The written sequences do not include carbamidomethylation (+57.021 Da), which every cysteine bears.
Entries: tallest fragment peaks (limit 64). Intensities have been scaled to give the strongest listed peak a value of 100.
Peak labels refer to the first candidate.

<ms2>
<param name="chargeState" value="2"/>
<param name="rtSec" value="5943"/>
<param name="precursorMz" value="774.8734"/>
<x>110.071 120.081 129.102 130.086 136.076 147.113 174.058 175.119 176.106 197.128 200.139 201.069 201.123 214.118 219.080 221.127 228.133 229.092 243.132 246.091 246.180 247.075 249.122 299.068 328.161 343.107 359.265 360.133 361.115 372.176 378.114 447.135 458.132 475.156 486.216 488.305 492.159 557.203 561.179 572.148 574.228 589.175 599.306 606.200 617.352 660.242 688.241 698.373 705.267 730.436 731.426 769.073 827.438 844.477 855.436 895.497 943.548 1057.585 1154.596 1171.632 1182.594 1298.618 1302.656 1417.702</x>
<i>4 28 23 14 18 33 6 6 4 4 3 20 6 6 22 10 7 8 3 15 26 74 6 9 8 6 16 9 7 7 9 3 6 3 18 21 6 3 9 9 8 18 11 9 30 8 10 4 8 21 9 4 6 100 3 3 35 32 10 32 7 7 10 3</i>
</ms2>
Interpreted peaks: 147.113 is y1 | 246.180 is y2 | 359.265 is y3 | 488.305 is y4 | 617.352 is y5 | 730.436 is y6 | 844.477 is y7 | 943.548 is y8 | 1057.585 is y9 | 1171.632 is y10 | 1302.656 is y11 | 1417.702 is y12 | 247.075 is b2 | 378.114 is b3 | 492.159 is b4 | 606.200 is b5 | 705.267 is b6 | 129.102 is y1-H2O | 130.086 is y1-NH3 | 827.438 is y7-NH3 | 1154.596 is y10-NH3 | 589.175 is b5-NH3 | 688.241 is b6-NH3 | 219.080 is a2 | 200.139 is int. NI-CO | 214.118 is int. NV | 228.133 is int. NI | 229.092 is int. NN | 243.132 is int. IE | 246.091 is int. MN | 328.161 is int. NNV | 360.133 is int. MNN | 361.115 is int. DMN | 372.176 is int. IEE | 486.216 is int. NIEE
Sequences that fit: {"MDMNNVNIEEIVK": "99%"}
Modified residues: none
Molecular formula: C64H109N17O23S2
Theoretical neutral mass: 1547.7324 Da
Error: -0.1 ppm
Share of listed intensity explained: 75%
Cleavages seen: 12 of 12
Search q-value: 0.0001
Measured neutral mass: 1547.732 Da
Residues the ladder does not order: none

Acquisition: The protease here was trypsin.